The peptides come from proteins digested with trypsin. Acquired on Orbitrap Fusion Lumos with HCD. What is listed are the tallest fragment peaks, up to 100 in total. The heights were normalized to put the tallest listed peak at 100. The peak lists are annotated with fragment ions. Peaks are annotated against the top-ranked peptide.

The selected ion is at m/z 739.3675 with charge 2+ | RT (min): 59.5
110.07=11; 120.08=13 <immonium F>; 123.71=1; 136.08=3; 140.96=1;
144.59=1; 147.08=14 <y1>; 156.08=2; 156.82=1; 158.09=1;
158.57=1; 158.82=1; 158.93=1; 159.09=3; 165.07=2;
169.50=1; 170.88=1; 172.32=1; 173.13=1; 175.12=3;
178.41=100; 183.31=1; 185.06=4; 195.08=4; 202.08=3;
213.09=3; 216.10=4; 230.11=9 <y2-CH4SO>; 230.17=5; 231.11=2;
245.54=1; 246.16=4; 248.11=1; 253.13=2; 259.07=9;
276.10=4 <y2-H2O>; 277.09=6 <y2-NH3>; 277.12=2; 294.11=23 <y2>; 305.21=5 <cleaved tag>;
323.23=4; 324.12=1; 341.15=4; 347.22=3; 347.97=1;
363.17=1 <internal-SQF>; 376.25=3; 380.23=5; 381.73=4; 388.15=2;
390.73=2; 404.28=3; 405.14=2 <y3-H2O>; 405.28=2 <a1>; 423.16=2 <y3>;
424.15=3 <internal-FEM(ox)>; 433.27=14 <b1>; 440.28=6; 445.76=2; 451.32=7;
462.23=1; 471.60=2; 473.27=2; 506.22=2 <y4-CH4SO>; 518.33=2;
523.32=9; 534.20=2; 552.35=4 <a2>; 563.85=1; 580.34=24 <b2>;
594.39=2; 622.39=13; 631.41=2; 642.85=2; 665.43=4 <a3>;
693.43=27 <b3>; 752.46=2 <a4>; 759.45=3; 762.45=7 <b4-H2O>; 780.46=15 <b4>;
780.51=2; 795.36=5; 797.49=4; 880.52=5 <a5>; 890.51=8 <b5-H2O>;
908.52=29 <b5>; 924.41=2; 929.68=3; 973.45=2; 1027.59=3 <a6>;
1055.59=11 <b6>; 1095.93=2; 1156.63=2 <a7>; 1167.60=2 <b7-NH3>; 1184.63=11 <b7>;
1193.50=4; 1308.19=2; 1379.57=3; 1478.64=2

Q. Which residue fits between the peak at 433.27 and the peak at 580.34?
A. The two peaks differ by 147.07; this matches phenylalanine (F), residue mass 147.07.

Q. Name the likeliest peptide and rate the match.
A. (tmtpro)-QFLSQFEM(ox)Q (confidence 99%)

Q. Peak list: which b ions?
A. b1, b2, b3, b4, b5, b6 and b7.

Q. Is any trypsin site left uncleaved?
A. None present.

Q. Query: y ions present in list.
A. y1, y2 and y3.

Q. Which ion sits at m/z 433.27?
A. The peak at m/z 433.27 is assigned to b1, which represents the first residue (Q), charge 1+.